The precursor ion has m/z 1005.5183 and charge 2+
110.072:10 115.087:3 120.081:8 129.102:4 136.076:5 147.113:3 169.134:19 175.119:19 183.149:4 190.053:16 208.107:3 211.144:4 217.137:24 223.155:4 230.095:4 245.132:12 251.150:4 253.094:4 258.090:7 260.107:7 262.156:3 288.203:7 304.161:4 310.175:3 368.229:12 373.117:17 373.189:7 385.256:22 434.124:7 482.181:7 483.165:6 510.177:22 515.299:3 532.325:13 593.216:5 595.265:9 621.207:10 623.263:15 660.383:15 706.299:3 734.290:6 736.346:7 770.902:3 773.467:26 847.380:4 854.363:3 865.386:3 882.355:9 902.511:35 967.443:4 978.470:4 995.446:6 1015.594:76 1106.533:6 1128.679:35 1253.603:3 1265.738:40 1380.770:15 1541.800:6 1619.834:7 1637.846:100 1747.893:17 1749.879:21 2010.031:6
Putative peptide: LMQPC[Carbamidomethyl]DHIIEIQFPLR
How sure: 99%
Modifications: carbamidomethylation on C5; Elemental formula: C90H144N24O24S2; Calculated monoisotopic mass: 2009.0227 Da; Error: -0.3 ppm; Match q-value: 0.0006; Neutral mass: 2009.022 Da; Order not shown by the fragments: L1-M2
Peak assignments: 110.072 [imm. H]; 120.081 [imm. F]; 175.119 [y(1)]; 183.149 [PL-CO internal]; 211.144 [PL internal]; 217.137 [a(2)]; 223.155 [HI-CO internal]; 230.095 [PC[Carbamidomethyl]-CO internal]; 245.132 [b(2)]; 251.150 [HI internal]; 253.094 [DH internal]; 258.090 [PC[Carbamidomethyl] internal]; 260.107 [MQ internal]; 288.203 [y(2)]; 368.229 [y(3)-NH3]; 373.117 [PC[Carbamidomethyl]D internal]; 373.189 [b(3)]; 385.256 [y(3)]; 510.177 [PC[Carbamidomethyl]DH internal]; 515.299 [y(4)-NH3]; 532.325 [y(4)]; 623.263 [PC[Carbamidomethyl]DHI internal]; 660.383 [y(5)]; 736.346 [PC[Carbamidomethyl]DHII internal]; 770.902 [y(12)++]; 773.467 [y(6)]; 854.363 [a(7)]; 882.355 [b(7)]; 902.511 [y(7)]; 967.443 [a(8)]; 995.446 [b(8)]; 1015.594 [y(8)]; 1128.679 [y(9)]; 1265.738 [y(10)]; 1380.770 [y(11)]; 1619.834 [y(13)-H2O]; 1637.846 [y(13)]; 1747.893 [y(14)-H2O]; 2010.031 [p]

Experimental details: Species in the dataset: Spodoptera frugiperda and Trichoplusia ni. Experimental condition: strain: Sf21; material: cells; extract: tryptic peptides, high pH reversed-phase prefractionated; method: MaxQuant Andromeda peak list, HCD FTMS. Enzyme used for proteolysis: trypsin. Charge deconvolution was applied to those fragments whose charge was readable.